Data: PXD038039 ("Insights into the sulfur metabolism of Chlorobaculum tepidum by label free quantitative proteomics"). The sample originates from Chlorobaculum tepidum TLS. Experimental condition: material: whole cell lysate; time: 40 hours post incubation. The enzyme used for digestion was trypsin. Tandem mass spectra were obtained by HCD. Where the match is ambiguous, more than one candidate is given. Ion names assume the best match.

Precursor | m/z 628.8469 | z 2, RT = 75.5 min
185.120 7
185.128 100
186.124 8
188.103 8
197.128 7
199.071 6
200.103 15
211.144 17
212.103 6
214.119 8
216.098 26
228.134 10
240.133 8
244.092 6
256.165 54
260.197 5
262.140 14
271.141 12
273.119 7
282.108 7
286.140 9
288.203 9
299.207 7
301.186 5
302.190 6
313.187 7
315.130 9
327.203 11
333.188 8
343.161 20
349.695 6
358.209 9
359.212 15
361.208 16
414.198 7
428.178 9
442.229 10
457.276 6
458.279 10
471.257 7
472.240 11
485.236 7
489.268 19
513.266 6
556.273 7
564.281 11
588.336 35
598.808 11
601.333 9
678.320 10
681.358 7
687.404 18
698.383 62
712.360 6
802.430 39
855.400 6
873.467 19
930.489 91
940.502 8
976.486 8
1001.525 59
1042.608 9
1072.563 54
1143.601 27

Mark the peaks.
262.140 y2 | 361.208 y3 | 489.268 y4 | 588.336 y5 | 687.404 y6 | 802.430 y7 | 873.467 y8 | 930.489 y9 | 1001.525 y10 | 1072.563 y11 | 1143.601 y12 | 185.128 b2 | 256.165 b3 | 327.203 b4 | 471.257 y4-18 | 472.240 y4-17 | 299.207 a4 | 200.103 internal AAG | 214.119 internal AAA | 228.134 internal VQ | 244.092 internal GAD | 271.141 internal AAAG | 286.140 internal ADV | 315.130 internal AGAD | 343.161 internal QVD | 442.229 internal DVVQ

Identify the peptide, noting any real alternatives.
- IAAAGADVVQVDK | secure, 99%

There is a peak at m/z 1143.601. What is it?
Ion y12 is the peak at m/z 1143.601: the last 12 residues (AAAGADVVQVDK), charge 1+.